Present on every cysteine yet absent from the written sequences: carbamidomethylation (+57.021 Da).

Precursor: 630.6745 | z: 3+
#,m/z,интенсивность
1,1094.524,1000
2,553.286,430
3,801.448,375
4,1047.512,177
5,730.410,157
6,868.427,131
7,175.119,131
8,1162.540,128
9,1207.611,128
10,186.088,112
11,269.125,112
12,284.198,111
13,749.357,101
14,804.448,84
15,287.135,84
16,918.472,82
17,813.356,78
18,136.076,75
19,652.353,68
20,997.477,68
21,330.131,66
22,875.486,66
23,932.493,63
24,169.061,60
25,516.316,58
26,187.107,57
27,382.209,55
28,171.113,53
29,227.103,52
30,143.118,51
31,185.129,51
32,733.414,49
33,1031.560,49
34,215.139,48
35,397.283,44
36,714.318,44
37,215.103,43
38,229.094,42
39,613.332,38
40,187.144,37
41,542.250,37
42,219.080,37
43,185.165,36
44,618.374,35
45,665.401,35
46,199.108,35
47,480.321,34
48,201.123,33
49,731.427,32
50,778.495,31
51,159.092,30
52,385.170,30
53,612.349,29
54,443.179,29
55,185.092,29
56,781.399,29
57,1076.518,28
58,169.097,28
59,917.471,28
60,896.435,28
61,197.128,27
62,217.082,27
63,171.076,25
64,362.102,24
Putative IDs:
  GQTILAVIPESEVPSGHR: very likely, 95%
Calculated monoisotopic mass: 1889.0007 Da; Share of listed intensity explained: 58%; Bond coverage: 10 of 17; Source protein: Imidazolonepropionase (hutI, A0A7H8UMK6); Taxon: Enterobacter cloacae; Neutral mass: 1889.002 Da; Order not fixed by the main ion series: G1-Q2, I4-V7, P14-H17
Fragment assignments: internal AV-28 (143.118) | b2-17 (169.061) | internal AV (171.113) | y1 (175.119) | internal PS (185.092) | internal LA (185.129) | b2 (186.088) | internal TI-28 (187.144) | internal VP (197.128) | internal PE-28 (199.108) | internal TI (215.139) | internal ES (217.082) | internal PE (227.103) | b3-18 (269.125) | internal LAV (284.198) | b3 (287.135) | b4-18 (382.209) | internal ILAV (397.283) | internal PESE (443.179) | internal PESEV (542.250) | y5 (553.286) | y6 (652.353) | b7-18 (665.401) | y7 (781.399) | y8 (868.427) | y9 (997.477) | y10-18 (1076.518) | y10 (1094.524) | y11 (1207.611)

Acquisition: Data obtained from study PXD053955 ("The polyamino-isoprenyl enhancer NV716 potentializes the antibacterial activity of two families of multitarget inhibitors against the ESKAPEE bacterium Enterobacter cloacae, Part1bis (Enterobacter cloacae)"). Source organism: Enterobacter cloacae. enzyme=trypsin. The peptides were measured on Q Exactive Plus. The peak lists were processed by MaxQuant, which moves fragments of known charge to their 1+ m/z.